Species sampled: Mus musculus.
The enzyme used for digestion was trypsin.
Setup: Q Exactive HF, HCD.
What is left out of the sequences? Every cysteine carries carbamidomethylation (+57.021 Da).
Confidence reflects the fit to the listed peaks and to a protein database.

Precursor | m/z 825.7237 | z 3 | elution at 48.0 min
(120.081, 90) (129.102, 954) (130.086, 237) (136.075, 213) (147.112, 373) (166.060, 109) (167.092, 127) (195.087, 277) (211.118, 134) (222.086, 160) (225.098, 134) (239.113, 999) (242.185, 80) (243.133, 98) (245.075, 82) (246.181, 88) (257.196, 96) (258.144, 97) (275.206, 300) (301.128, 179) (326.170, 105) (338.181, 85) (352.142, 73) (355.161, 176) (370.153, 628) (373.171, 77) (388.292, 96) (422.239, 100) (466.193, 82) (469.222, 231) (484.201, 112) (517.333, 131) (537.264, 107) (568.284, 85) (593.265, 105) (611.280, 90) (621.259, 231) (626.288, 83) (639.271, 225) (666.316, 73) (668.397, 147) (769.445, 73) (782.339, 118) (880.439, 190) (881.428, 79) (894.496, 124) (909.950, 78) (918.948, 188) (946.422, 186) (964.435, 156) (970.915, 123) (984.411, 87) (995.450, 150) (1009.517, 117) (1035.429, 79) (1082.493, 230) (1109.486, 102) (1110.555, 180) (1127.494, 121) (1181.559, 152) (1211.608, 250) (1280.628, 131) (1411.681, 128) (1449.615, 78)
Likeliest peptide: EN[Deamidated]GVTHPIDYHTTDYVDEIKK, very high
Elemental formula: C109H163N27O39
Calculated mass: 2474.1601 Da
Precursor error: -4.4 ppm
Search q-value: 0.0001
Peaks accounted for: 129.10 [y1-H2O]; 147.11 [y1]; 275.21 [y2]; 1211.61 [y10]; 130.09 [y1-NH3]; 621.26 [b6-H2O]; 639.27 [b6]; 136.08 [immonium Y]; 918.95 [y15++]; 946.42 [b9-H2O]; 1110.56 [y9]; 964.44 [b9]; 517.33 [y4]; 894.50 [y7]; 970.92 [b17-H2O++]; 1127.49 [b10]; 782.34 [b14-H2O++]; 1009.52 [y8]; 484.20 [b5-H2O]; 326.17 [int(PID)]; 1109.49 [b10-H2O]; 258.14 [int(GVT)]; 388.29 [y3]; 257.20 [y2-H2O]; 611.28 [a6]; 338.18 [int(VTH)]; 626.29 [int(PIDYH)]; 245.08 [b2]; 1035.43 [b18-H2O++]; 909.95 [y15-H2O++]; 1449.62 [b13-NH3]; 373.17 [int(N[Deamidated]GVT)]; 666.32 [y11-NH3++]